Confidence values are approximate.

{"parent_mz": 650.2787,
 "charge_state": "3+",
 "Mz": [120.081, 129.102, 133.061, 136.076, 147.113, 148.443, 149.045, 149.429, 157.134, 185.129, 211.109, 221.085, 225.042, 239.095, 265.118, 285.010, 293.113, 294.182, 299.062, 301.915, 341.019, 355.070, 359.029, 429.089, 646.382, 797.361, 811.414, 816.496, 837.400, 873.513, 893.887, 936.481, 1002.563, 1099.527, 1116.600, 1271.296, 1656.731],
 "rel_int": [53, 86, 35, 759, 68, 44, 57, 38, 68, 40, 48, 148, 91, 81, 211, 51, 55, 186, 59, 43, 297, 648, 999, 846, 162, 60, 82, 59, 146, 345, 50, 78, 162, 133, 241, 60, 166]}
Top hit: YEGDM[Oxidation]THYVADDLEFK
Probability: 90%
Modifications: oxidation on M5; Molecular formula: C86H121N19O31S; Theoretical neutral mass: 1947.8197 Da; Explained intensity: 29%; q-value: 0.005; Stretches of unproven order: Y1-E2, G3-H7, A10-E14
Peak annotations:
- Imm-Y, 136.08
- a2+, 265.12
- y2+, 294.18
- y14+, 1656.73
- y7+, 837.40
- y9+, 1099.53
- y1-H2O+, 129.10
- y8+, 936.48
- y1+, 147.11
- b2+, 293.11
- Imm-F, 120.08

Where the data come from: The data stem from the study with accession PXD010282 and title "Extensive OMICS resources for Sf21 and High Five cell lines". Species listed for the study: Spodoptera frugiperda and Trichoplusia ni. Sample details: strain: High Five; material: cells; extract: tryptic peptides, high pH reversed-phase prefractionated; method: MaxQuant Andromeda peak list, HCD FTMS. The peptides result from digestion with trypsin. Processing: isotope clusters collapsed and converted to charge 1; other peaks left as measured.